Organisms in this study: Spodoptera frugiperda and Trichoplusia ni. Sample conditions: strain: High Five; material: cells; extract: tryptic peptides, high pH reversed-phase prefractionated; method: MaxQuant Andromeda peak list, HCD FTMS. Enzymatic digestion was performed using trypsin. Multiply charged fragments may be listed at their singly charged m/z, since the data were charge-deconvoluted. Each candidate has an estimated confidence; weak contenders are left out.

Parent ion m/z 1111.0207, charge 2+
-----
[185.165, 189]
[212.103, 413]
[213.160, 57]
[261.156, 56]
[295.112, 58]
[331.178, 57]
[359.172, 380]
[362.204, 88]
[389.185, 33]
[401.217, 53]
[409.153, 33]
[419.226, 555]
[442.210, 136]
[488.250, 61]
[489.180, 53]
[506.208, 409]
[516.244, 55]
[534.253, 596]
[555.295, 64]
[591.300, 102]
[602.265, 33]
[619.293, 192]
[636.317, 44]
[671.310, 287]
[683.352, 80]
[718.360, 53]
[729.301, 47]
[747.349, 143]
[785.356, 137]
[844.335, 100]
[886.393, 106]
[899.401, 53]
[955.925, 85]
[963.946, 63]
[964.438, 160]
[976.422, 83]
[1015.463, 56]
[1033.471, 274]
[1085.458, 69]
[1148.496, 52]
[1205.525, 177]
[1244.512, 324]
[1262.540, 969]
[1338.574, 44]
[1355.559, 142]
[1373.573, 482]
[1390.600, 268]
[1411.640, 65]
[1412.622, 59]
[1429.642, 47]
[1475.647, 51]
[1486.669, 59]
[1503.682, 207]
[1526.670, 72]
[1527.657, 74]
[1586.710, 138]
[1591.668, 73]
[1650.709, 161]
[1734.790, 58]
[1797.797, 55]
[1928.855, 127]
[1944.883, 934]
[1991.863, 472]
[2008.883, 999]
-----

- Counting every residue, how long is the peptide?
  Peptide length = 21 residues.

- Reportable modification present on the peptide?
  Yes, the peptide is modified: oxidation on M6 and deamidation on N16.

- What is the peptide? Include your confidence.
  VIPNFM(+15.99)LQGGDFTNHN(+0.98)GTGGK (prob. 99%)

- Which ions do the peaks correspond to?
  185.165: a2, 212.103: internal PN, 213.160: b2, 261.156: y3, 295.112: internal FM(+15.99), 359.172: internal PNF, 362.204: y4, 389.185: internal M(+15.99)LQ, 401.217: y5-H2O, 409.153: internal NFM(+15.99), 419.226: y5, 506.208: internal PNFM(+15.99), 516.244: y6-H2O, 534.253: y6, 619.293: internal PNFM(+15.99)L, 671.310: y7, 718.360: b6, 747.349: internal PNFM(+15.99)LQ, 785.356: y8, 899.401: y17^2+, 1015.463: y10-H2O, 1033.471: y10, 1148.496: y11, 1205.525: y12, 1262.540: y13, 1373.573: y14-NH3, 1390.600: y14, 1486.669: y15-NH3, 1503.682: y15, 1650.709: y16, 1797.797: y17, 1944.883: y19-CH4SO, 1991.863: y19-NH3, 2008.883: y19

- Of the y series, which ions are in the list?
  y3, y4, y5, y6, y7, y8, y10, y11, y12, y13, y14, y15, y16, y17 and y19.

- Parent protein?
  Peptidyl-prolyl cis-trans isomerase (LOC118268330, A0A2H1V328, Spodoptera frugiperda), residues 56 to 76 (not unique: other genes encoding it, 1).

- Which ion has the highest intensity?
  The peak at m/z 2008.883 comes from y19, that is, the last 19 residues (PNFMLQGGDFTNHNGTGGK), charge 1+.

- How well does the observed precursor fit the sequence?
  The mass error is -0.1 ppm, as the calculated m/z is 1111.0208.